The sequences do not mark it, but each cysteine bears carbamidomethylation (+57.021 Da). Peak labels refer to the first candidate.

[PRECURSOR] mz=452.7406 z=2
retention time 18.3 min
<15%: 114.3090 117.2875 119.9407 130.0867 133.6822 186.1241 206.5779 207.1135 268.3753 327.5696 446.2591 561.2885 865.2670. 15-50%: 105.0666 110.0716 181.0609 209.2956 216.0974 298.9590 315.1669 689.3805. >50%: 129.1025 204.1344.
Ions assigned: 204.1344 -> y2 +GK | 446.2591 -> y4 +IE | 561.2885 -> y5 +D | 689.3805 -> y6 +K | 216.0974 -> b2 +SQ | 129.1025 -> y1-H2O | 130.0867 -> y1-NH3 | 186.1241 -> y2-H2O | 315.1669 -> y3-H2O
Best candidate: SQKDIEGK - confident
Theoretical neutral mass: 903.4662 Da
Share of listed intensity explained: 57%
Bond coverage: 4 of 7
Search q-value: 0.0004
Measured neutral mass: 903.467 Da
Order not fixed by the main ion series: S1-Q2, I5-E6, G7-K8

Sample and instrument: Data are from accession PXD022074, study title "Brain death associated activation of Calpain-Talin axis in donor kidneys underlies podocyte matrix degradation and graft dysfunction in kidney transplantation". Biological source: Homo sapiens. Conditions of this sample: run type: fraction series; material: kidney cortex biopsy, pooled; fraction: gel slice 09. Proteins were cut into peptides with trypsin. Run on Q Exactive HF.